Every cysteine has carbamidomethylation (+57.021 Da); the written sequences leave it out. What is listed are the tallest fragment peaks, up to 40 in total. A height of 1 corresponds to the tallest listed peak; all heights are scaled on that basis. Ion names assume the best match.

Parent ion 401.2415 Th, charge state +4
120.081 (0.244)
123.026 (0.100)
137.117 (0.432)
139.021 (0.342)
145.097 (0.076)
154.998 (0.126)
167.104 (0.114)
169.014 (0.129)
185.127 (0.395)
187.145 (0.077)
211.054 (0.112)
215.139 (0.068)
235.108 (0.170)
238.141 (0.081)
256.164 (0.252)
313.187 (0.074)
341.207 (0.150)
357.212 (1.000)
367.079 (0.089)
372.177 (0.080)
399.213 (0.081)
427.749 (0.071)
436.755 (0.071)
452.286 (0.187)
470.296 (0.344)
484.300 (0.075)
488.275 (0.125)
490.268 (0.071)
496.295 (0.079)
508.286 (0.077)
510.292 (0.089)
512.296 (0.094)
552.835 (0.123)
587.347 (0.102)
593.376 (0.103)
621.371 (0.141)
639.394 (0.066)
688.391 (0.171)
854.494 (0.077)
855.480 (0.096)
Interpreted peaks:
ion	m/z
imm(F)	120.08
y1	185.13
int(LT-CO)	187.15
int(LT)	215.14
y2	256.16
y3	357.21
int(IEE)	372.18
int(K[+8.0142]DF)	399.21
b7-H2O 2+	427.75
b7 2+	436.76
y4-H2O	452.29
y4	470.30
b4	508.29
b8 2+	510.29
int(IK[+8.0142]DF)	512.30
a5	593.38
b5	621.37
b7-H2O	854.49
b7-NH3	855.48
Call: K[+8.0142]IEEIK[+8.0142]DFLLTAR[+10.0083]
Confidence in the match: 99%
Elemental formula: C54[13C]18H122N10[15N]8O21
Calculated monoisotopic mass: 1600.9399 Da
Backbone bonds with an ion: 8 of 12
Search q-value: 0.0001
Source protein: Large ribosomal subunit protein eL38 (RPL38, P63173)
Taxon: Homo sapiens
Residues whose order the peaks leave open: K1-E4, K6-D7

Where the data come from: The material is from Homo sapiens. Triplex SILAC HEK293T, PP7-tagged RNA baits captured with PCP-3xFLAG on M2 FLAG beads; on-bead DTT reduction and trypsin digestion; 50 cm PepMap C18 nano-LC, 180 min gradient; Orbitrap Fusion. Proteins were proteolysed with trypsin. Instrument: Orbitrap Fusion; fragmentation: HCD.